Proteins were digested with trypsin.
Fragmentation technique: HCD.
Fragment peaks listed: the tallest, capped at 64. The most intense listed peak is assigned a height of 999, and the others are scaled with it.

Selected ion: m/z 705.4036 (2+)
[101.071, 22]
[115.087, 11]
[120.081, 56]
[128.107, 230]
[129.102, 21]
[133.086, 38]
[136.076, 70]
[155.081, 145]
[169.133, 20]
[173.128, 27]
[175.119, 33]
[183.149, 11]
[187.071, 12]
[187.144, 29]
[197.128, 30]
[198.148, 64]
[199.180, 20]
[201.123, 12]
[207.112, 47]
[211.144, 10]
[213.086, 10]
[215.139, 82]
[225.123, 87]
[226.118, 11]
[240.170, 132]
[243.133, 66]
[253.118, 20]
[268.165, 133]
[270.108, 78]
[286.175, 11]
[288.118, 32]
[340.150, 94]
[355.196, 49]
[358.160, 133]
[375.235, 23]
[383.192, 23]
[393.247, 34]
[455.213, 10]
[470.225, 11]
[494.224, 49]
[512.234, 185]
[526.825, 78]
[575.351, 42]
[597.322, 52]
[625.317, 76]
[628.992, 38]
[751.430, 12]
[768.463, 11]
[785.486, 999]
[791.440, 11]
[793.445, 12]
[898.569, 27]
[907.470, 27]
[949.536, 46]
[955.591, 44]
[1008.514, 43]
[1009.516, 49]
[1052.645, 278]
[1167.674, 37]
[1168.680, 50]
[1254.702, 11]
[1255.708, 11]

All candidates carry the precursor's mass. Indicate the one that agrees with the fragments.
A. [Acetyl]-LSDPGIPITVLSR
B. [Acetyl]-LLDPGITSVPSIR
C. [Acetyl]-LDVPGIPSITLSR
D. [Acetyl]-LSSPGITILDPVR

A

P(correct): 99%
Annotated peaks:
mz,ion
785.486,y7
1052.645,y10
128.107,a1
512.234,b5
155.081,PG internal
268.165,PGI internal
358.160,b3
340.150,b3-H2O
225.123,b2-H2O
215.139,a2
526.825,y10^2
270.108,DPG internal
625.317,b6
243.133,b2
597.322,a6
1168.680,y11 13C
494.224,b5-H2O
955.591,y9
575.351,y5
1167.674,y11
393.247,y7^2
175.119,y1
898.569,y8
173.128,TV-CO internal
375.235,y3
383.192,DPGI internal
201.123,TV internal
1255.708,y12 13C
1254.702,y12
183.149,IP-CO internal
768.463,y7-NH3
455.213,b4
211.144,IP internal
213.086,DP internal